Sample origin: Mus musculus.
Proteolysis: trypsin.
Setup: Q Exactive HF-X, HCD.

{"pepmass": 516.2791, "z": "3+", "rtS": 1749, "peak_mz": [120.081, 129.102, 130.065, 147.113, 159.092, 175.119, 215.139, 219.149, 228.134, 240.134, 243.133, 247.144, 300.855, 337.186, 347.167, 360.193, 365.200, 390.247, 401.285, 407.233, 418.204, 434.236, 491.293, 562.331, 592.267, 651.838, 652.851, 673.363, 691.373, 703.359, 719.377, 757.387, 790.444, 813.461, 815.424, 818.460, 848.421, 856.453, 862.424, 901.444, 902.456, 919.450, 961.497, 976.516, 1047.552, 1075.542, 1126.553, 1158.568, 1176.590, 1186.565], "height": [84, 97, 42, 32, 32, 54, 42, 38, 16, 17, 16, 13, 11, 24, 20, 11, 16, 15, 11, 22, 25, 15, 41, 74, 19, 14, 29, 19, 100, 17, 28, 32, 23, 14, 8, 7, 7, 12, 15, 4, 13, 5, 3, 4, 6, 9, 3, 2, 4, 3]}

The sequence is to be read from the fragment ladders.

The precursor has m/z 516.2791 and charge 3+, which gives a neutral mass of 1545.815 Da.

y series, C-terminal residue first, counted from water plus a proton (19.018):
y1 147.113: +128.095 = K
y3 390.247: +243.134 = a gap (could be D + K, or R + S, in either order)
y4 491.293: +101.046 = T
y5 562.331: +71.038 = A
y6 691.373: +129.042 = E
y7 790.444: +99.071 = V
y8 976.516: +186.072 = W
y9 1047.552: +71.036 = A
y10 1176.590: +129.038 = E
Last y ion to whole peptide (MH+): 370.23 = a gap, left open

Series: b; read from: N-terminus; start: a proton (1.007):
b2 243.133: +242.126 = a gap (could be E + L/I, or K + N, in either order)
b? 757.387: +514.254 = a gap, left open
b? 856.453: +99.066 = V

b 243.133 plus y 1176.590 differs from the neutral mass plus two protons by 128.11 = K

Together the steps give [242.126 Da]KEAWVEAT[243.134 Da]K, with each open stretch written as its mass.

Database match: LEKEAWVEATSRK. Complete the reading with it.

- LE: calculated 242.127, observed 242.126
- SR: calculated 243.133, observed 243.134
The whole peptide comes to 1545.815 Da, against 1545.815 measured.

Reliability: almost certain
Marked peaks: 129.102 [y1-H2O], 147.113 [y1], 159.092 [imm. W], 215.139 [a2], 243.133 [b2], 337.186 [y6-H2O^2], 390.247 [y3], 491.293 [y4], 562.331 [y5], 652.851 [y11^2], 673.363 [y6-H2O], 691.373 [y6], 757.387 [b6], 790.444 [y7], 856.453 [b7], 976.516 [y8], 1047.552 [y9], 1176.590 [y10]